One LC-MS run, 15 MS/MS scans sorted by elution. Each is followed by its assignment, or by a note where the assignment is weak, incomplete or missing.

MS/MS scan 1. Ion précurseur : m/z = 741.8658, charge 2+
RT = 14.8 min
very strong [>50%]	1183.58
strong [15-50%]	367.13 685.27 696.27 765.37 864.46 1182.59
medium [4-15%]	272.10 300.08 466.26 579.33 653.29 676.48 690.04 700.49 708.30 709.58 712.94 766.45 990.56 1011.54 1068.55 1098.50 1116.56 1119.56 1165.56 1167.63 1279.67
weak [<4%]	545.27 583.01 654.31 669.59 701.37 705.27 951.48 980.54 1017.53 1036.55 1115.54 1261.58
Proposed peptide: IWN(deam)GM(ox)VGELVYGK - almost certain, 99%
Modified residues: deamidation on N3 and oxidation on M5
Precursor error: -3.6 ppm
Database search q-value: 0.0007
Precursor neutral mass: 1481.717 Da
Order not fixed by the main ion series: G12-K13
Peak assignments:
- y_3, 367.13
- y_4, 466.26
- y_5, 579.33
- y_6, 708.30
- y_7, 765.37
- y_8, 864.46
- y_9, 1011.54
- y_10, 1068.55
- y_11, 1183.58
- y_12++, 685.27
- b_2, 300.08
- b_9, 1017.53
- b_10, 1116.56
- b_11, 1279.67
- y_11-H2O, 1165.56
- y_12-H2O++, 676.48
- b_10-H2O, 1098.50
- b_11-H2O, 1261.58
- a_2, 272.10
- y_7 13C, 766.45

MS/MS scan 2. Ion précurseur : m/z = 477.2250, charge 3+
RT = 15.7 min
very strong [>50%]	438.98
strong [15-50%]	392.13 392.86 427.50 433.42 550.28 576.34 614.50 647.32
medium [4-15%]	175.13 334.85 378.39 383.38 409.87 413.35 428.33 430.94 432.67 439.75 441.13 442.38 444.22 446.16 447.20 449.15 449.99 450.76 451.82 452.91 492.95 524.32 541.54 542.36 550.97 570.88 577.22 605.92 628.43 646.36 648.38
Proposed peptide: DSKDSLHANTAN(deam)R - more likely than not, 75% or DSKDSLHAN(deam)TANR - less likely, 20%
The peaks do not settle the modification site.
Precursor neutral mass: 1428.653 Da
Peak assignments for the leading candidate:
- y_5, 576.34
- y_6, 647.32
- y_7++, 392.86
- y_8++, 449.15
- y_9++, 492.95
- y_10++, 550.28
- y_11++, 614.50
- y_12+++, 438.98
- b_4, 446.16
- b_6, 646.36
- b_7++, 392.13
- b_11++, 570.88
- y_4-H2O, 444.22
- y_5 13C, 577.22
- y_6 13C, 648.38

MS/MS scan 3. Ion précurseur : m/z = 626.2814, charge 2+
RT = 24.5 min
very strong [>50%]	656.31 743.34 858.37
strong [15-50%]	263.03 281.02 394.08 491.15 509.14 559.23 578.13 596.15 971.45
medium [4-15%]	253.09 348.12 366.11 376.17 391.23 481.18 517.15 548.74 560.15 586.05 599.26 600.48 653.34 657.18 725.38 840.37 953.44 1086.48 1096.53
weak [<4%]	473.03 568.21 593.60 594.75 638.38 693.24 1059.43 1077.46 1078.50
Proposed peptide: (fo)-HDIDSPPASER - highly likely, 85%
Modified residues: formylation on the N-terminus
Precursor error: -3.6 ppm
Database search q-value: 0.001
Precursor neutral mass: 1250.548 Da
Order not fixed by the main ion series: P7-A8, S9-E10
Peak assignments:
- y_3, 391.23
- y_5, 559.23
- y_6, 656.31
- y_7, 743.34
- y_8, 858.37
- y_9, 971.45
- y_10, 1086.48
- b_2, 281.02
- b_3, 394.08
- b_4, 509.14
- b_5, 596.15
- b_6, 693.24
- b_10, 1077.46
- y_6-H2O, 638.38
- y_7-H2O, 725.38
- y_8-H2O, 840.37
- y_9-H2O, 953.44
- b_2-H2O, 263.03
- b_3-H2O, 376.17
- b_4-H2O, 491.15
- b_5-H2O, 578.13
- b_10-H2O, 1059.43
- a_2, 253.09
- a_3, 366.11
- a_4, 481.18
- a_5, 568.21
- y_5 13C, 560.15
- y_6 13C, 657.18

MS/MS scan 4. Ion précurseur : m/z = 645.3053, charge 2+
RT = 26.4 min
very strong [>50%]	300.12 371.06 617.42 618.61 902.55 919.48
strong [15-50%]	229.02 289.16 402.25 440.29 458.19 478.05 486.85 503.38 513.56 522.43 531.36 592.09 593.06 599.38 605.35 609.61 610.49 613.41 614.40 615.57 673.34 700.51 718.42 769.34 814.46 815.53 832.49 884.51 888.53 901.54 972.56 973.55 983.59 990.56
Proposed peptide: (fo)-EAAASNTNTLNR - highly likely, 90%
Modified residues: formylation on the N-terminus
Precursor error: -3.6 ppm
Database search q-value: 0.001
Precursor neutral mass: 1288.596 Da
Order not fixed by the main ion series: E1-A2, N11-R12
Peak assignments:
- y_2, 289.16
- y_3, 402.25
- y_4, 503.38
- y_5, 617.42
- y_6, 718.42
- y_7, 832.49
- y_8, 919.48
- y_9, 990.56
- y_10++, 531.36
- b_2, 229.02
- b_3, 300.12
- b_4, 371.06
- b_5, 458.19
- b_7, 673.34
- b_9, 888.53
- y_5-H2O, 599.38
- b_5-H2O, 440.29
- b_8-H2O, 769.34

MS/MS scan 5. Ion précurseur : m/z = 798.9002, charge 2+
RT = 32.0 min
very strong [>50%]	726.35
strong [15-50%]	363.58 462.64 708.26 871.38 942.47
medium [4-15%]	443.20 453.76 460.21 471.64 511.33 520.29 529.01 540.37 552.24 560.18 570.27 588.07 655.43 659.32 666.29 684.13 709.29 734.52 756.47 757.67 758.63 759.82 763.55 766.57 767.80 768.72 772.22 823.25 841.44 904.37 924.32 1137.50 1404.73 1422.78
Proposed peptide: VLVLDDTN(deam)HERER - almost certain, 99%
Modified residues: deamidation on N8
Precursor error: -2.8 ppm
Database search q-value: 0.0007
Precursor neutral mass: 1595.786 Da
Order not fixed by the main ion series: V1-D5, H9-E10, R11-E12
Peak assignments:
- y_3, 460.21
- y_5, 726.35
- y_6, 841.44
- y_7, 942.47
- y_7++, 471.64
- b_5, 540.37
- b_6, 655.43
- b_7, 756.47
- b_8, 871.38
- b_10, 1137.50
- b_12, 1422.78
- y_3-NH3, 443.20
- y_5-H2O, 708.26
- y_6-H2O, 823.25
- y_7-H2O, 924.32
- y_7-H2O++, 462.64
- y_8-H2O++, 520.29
- b_12-H2O, 1404.73

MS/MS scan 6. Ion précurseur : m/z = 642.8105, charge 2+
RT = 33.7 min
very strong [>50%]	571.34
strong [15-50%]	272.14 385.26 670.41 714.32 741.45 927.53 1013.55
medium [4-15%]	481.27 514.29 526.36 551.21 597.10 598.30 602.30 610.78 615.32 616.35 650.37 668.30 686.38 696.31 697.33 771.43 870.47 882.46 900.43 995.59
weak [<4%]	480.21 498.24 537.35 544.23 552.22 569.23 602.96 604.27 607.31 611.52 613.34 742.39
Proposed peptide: GGS(fo)QGEAVGELPR - more likely than not, 70% or (fo)-GGSQGEAVGELPR - less likely, 15%
The peaks do not settle the modification site.
Precursor neutral mass: 1283.606 Da
Peak assignments for the leading candidate:
- y_2, 272.14
- y_3, 385.26
- y_4, 514.29
- y_5, 571.34
- y_6, 670.41
- y_7, 741.45
- y_8, 870.47
- y_9, 927.53
- b_6, 544.23
- b_7, 615.32
- b_8, 714.32
- b_9, 771.43
- b_10, 900.43
- b_11, 1013.55
- b_7-H2O, 597.10
- b_8-H2O, 696.31
- b_10-H2O, 882.46
- b_11-H2O, 995.59
- a_8, 686.38
- b_7 13C, 616.35
- y_7 13C, 742.39

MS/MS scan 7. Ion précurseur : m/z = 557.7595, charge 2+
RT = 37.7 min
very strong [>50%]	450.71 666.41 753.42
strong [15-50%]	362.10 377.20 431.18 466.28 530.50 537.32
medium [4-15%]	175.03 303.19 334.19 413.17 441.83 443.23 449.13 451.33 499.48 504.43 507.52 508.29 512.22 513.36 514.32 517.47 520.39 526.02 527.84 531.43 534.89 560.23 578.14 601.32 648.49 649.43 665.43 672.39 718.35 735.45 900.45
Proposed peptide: (fo)-ADFSEAYKR - highly likely, 90%
Modified residues: formylation on the N-terminus
Precursor error: -4.2 ppm
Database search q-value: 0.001
Precursor neutral mass: 1113.504 Da
Order not fixed by the main ion series: A1-D2
Peak assignments:
- y_1, 175.03
- y_2, 303.19
- y_3, 466.28
- y_4, 537.32
- y_5, 666.41
- y_6, 753.42
- y_6++, 377.20
- y_7, 900.45
- y_7++, 450.71
- b_3, 362.10
- b_4, 449.13
- b_5, 578.14
- y_5-H2O, 648.49
- y_6-H2O, 735.45
- y_7-H2O++, 441.83
- y_8-H2O++, 499.48
- b_4-H2O, 431.18
- b_5-H2O, 560.23

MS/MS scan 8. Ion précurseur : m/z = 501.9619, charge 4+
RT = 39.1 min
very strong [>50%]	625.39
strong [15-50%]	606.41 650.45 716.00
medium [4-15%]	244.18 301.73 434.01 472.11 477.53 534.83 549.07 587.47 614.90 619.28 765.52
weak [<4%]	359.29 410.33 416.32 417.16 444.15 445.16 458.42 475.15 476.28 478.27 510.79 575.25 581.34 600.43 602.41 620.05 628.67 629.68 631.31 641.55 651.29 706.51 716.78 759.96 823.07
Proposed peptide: MGGDDVMAC(cam)VHDDN(deam)GRVR - almost certain, 98%
Modified residues: carbamidomethylation on C9 and deamidation on N14
Precursor error: -3.1 ppm
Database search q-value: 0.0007
Precursor neutral mass: 2003.818 Da
Order not fixed by the main ion series: G2-D4, V10-D12, G15-R18
Peak assignments:
- y_4++, 244.18
- y_5, 602.41
- y_5++, 301.73
- y_6++, 359.29
- y_9++, 534.83
- y_10++, 614.90
- y_11++, 650.45
- y_12++, 716.00
- y_12+++, 477.53
- y_13++, 765.52
- y_14++, 823.07
- y_14+++, 549.07
- y_17+++, 625.39
- b_5, 476.28
- b_6, 575.25
- b_14++, 759.96
- y_16+++ or y_10-NH3++, 606.41

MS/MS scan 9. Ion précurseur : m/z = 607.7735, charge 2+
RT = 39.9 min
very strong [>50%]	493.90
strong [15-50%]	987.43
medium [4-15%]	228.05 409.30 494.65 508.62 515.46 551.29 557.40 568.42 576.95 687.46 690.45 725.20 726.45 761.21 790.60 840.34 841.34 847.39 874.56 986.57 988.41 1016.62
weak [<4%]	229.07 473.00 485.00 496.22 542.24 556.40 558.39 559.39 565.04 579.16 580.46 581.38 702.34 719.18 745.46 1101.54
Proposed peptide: INFDS(fo)NSAYR - more likely than not, 80%
Precursor neutral mass: 1213.532 Da
Peak assignments:
- y_3, 409.30
- y_4, 496.22
- y_6, 725.20
- y_7, 840.34
- y_8, 987.43
- y_8++, 493.90
- y_9, 1101.54
- y_9++, 551.29
- b_2, 228.05
- b_6, 719.18
- b_6-NH3, 702.34
- y_7 13C, 841.34
- y_8 13C, 988.41

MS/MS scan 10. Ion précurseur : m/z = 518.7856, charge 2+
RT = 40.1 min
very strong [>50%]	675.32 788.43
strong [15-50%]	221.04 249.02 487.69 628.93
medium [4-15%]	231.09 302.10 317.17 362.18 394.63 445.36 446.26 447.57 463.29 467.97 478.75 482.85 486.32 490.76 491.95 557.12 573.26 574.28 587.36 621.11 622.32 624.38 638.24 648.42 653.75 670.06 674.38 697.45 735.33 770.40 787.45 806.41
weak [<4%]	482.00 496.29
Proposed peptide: TFITQQ(deam)GIK - more likely than not, 80% or TFITQ(deam)QGIK - less likely, 15%
The peaks do not settle the modification site.
Precursor neutral mass: 1035.557 Da
Peak assignments for the leading candidate:
- y_3, 317.17
- y_4, 446.26
- y_5, 574.28
- y_6, 675.32
- y_7, 788.43
- y_7++, 394.63
- b_2, 249.02
- b_3, 362.18
- b_4, 463.29
- y_7-H2O, 770.40
- b_2-H2O, 231.09
- b_4-H2O, 445.36
- b_5-H2O, 573.26
- a_2, 221.04

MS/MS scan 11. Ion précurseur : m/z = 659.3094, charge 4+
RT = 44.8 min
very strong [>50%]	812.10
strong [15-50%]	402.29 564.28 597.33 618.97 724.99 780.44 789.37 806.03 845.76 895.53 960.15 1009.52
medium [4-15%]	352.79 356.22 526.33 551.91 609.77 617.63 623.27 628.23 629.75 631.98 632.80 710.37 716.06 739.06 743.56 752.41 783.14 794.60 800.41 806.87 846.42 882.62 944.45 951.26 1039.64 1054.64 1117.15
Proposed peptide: SISNSQVEVLENC(triox)GHSVVM(ox)ERPR - more likely than not, 75%
Precursor neutral mass: 2633.208 Da
Peak assignments:
- y_5++, 352.79
- y_12++, 724.99
- y_13++, 789.37
- y_15++, 895.53
- y_16++, 960.15
- y_17++, 1009.52
- y_19++, 1117.15
- y_21+++, 812.10
- b_4, 402.29
- b_9, 944.45
- y_13-H2O++, 780.44
- y_14+++ or y_9++, 564.28
- y_12-H2O++ or y_18+++, 716.06
- y_14++ or b_8, 845.76

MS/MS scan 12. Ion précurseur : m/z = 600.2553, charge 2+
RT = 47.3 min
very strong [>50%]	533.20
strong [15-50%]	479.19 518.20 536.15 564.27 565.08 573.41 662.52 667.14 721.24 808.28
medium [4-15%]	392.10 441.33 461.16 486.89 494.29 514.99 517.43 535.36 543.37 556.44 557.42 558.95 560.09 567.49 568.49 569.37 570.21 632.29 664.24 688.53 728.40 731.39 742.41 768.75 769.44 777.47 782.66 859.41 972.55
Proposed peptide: (fo)-SYLSGMPEC(cam)K - highly likely, 85%
Modified residues: formylation on the N-terminus and carbamidomethylation on C9
Precursor error: -3.2 ppm
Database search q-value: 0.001
Precursor neutral mass: 1198.496 Da
Order not fixed by the main ion series: S1-L3, P7-K10
Peak assignments:
- y_4, 533.20
- y_5, 664.24
- y_6, 721.24
- y_7, 808.28
- b_3, 392.10
- b_4, 479.19
- b_5, 536.15
- b_6, 667.14
- b_5-H2O, 518.20

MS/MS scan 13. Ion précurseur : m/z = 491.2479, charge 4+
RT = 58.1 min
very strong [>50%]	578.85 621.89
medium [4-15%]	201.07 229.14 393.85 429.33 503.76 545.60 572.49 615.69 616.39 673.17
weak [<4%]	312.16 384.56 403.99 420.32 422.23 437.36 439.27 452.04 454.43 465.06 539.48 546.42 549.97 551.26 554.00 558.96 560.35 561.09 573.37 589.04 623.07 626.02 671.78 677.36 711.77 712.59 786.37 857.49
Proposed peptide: VEVRPMMYVALTYD(-h2o)HR - more likely than not, 65% or VEVRPMMYVALT(-h2o)YDHR - less likely, 25%
The peaks do not settle the modification site.
Precursor neutral mass: 1960.962 Da
Peak assignments for the leading candidate:
- y_2, 312.16
- y_6, 786.37
- y_6++, 393.85
- y_7, 857.49
- y_7++, 429.33
- y_9++, 560.35
- y_10++, 626.02
- y_14+++, 578.85
- y_15+++, 621.89
- b_2, 229.14
- b_8++, 503.76
- b_10++, 589.04
- a_2, 201.07
- y_4 or y_14-H2O+++, 572.49

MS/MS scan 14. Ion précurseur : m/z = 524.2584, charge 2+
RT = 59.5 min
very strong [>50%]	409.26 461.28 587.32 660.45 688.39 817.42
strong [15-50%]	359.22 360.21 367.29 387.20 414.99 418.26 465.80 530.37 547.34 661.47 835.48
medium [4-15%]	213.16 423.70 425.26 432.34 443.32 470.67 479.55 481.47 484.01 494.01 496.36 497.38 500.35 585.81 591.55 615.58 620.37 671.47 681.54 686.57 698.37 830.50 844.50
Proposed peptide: (fo)-AIFTGYYGK - highly likely, 85%
Modified residues: formylation on the N-terminus
Precursor error: -4.8 ppm
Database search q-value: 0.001
Precursor neutral mass: 1046.502 Da
Order not fixed by the main ion series: A1-I2, G8-K9
Peak assignments:
- y_3, 367.29
- y_4, 530.37
- y_5, 587.32
- y_6, 688.39
- y_7, 835.48
- y_7++, 418.26
- b_2, 213.16
- b_3, 360.21
- b_4, 461.28
- b_7, 844.50
- b_4-H2O, 443.32
- b_5-H2O, 500.35

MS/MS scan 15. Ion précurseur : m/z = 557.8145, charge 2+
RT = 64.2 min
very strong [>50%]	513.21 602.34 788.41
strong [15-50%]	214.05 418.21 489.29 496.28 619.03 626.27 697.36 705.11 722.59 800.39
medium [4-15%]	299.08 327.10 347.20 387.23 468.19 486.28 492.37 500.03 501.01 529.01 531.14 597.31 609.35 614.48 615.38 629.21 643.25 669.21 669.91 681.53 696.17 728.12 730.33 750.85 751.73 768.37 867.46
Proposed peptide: S(fo)FHILAVATK - about even, 50% or (fo)-SFHILAVATK - less likely, 35%
The peaks do not settle the modification site.
Precursor neutral mass: 1113.614 Da
Peak assignments for the leading candidate:
- y_4, 418.21
- y_5, 489.29
- y_6, 602.34
- b_4, 513.21
- b_5, 626.27
- b_6, 697.36
- b_8, 867.46
- a_7, 768.37

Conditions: The study's record names Mus musculus and Rattus norvegicus. The sample: method: Orbitrap Elite, nanoLC-MS/MS, CID top-10, positive; genotype: wild type; treatment: affinity purification with anti-GluA1-4 antibody mix. The protease here was trypsin. Frag. method: CID. Low-resolution MS/MS; allow 0.5 m/z on fragment masses.